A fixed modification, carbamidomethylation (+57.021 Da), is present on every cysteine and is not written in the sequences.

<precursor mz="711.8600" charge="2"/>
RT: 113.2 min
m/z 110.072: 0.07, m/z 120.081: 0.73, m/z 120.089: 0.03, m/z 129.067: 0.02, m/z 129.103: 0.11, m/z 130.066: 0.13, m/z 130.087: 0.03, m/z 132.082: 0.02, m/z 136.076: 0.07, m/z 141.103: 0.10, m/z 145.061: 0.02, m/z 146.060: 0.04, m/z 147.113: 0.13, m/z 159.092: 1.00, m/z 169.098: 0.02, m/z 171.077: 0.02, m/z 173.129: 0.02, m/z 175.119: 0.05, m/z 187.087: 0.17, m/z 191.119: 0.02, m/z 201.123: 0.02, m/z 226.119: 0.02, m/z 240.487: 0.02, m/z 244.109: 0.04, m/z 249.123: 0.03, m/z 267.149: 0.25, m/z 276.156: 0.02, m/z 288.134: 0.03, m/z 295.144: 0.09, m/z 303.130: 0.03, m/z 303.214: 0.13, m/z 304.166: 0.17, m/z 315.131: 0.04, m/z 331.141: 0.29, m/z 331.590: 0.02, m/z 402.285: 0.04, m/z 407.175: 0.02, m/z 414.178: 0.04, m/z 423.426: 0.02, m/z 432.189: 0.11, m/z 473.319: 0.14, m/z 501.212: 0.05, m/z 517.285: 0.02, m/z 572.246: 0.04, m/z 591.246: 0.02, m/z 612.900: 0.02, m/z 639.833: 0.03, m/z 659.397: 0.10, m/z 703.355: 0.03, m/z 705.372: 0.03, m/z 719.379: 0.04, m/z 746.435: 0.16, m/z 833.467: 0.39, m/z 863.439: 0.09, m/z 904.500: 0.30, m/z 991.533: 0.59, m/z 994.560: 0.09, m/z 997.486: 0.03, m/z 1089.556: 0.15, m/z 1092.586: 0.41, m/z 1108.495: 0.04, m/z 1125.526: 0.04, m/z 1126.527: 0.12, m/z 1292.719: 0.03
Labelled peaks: 147.113 -> y1 | 303.214 -> y2 | 402.285 -> y3 | 473.319 -> y4 | 659.397 -> y5 | 746.435 -> y6 | 833.467 -> y7 | 904.500 -> y8 | 991.533 -> y9 | 1092.586 -> y10 | 639.833 -> y11²⁺ | 145.061 -> b2 | 331.141 -> b3 | 432.189 -> b4 | 129.103 -> y1-H2O | 130.087 -> y1-NH3 | 414.178 -> b4-H2O | 501.212 -> b5-H2O | 572.246 -> b6-H2O | 703.355 -> prec-NH3²⁺ | 244.109 -> internal-GW | 288.134 -> internal-WT | 159.092 -> imm(W)
Sequence: SGWTSASSWAVRK
ID confidence: 0.99
Close rivals: none found
Modifications: none | Molecular formula: C63H95N19O19 | Calculated mass: 1421.7052 Da | Mass error: +0.2 ppm | Explained intensity: 58% | Backbone bonds with an ion: 11 of 12 | Protein: Protein SCAF11 (SCAF11, Q99590) | Residues: 1140-1152 | Neutral mass: 1421.705 Da

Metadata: Biological source: Homo sapiens. Experimental condition: strain: HEK293T; material: cells; method: Q Exactive, data-dependent MS/MS. The protease used was trypsin. The technique used to fragment the peptides was HCD.